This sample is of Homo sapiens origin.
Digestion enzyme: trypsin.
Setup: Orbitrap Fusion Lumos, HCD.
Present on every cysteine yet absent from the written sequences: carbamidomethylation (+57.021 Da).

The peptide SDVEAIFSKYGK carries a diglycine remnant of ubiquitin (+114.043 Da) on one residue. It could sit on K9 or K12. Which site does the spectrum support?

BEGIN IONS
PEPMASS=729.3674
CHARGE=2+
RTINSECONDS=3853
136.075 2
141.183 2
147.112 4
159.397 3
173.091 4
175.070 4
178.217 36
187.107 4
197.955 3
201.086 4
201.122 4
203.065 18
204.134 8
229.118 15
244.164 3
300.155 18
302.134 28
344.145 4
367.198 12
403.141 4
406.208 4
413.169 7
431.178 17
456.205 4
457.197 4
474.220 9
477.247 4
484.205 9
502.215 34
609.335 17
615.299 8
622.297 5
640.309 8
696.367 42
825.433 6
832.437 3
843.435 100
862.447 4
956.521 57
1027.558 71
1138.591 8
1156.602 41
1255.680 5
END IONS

The residue carrying it is K9: SDVEAIFSK(gg)YGK. On the basis of y1 at 147.112, y2 at 204.134 and y3 at 367.198, the site that fits is K9, not K12.

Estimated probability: 99%
Peak annotations: Imm-Y = 136.075 | y1 = 147.112 | internal EA-28 = 173.091 | a2 = 175.070 | y2-17 = 187.107 | internal EA = 201.086 | internal VE-28 = 201.122 | b2 = 203.065 | y2 = 204.134 | internal VE = 229.118 | internal VEA = 300.155 | b3 = 302.134 | internal DVE = 344.145 | y3 = 367.198 | internal K(gg)Y = 406.208 | b4-18 = 413.169 | b4 = 431.178 | a5 = 474.220 | internal FSK(gg) = 477.247 | b5-18 = 484.205 | b5 = 502.215 | y4 = 609.335 | b6 = 615.299 | internal FSK(gg)Y = 640.309 | y5 = 696.367 | y6-18 = 825.433 | y6 = 843.435 | y7 = 956.521 | y8 = 1027.558 | y9-18 = 1138.591 | y9 = 1156.602 | y10 = 1255.680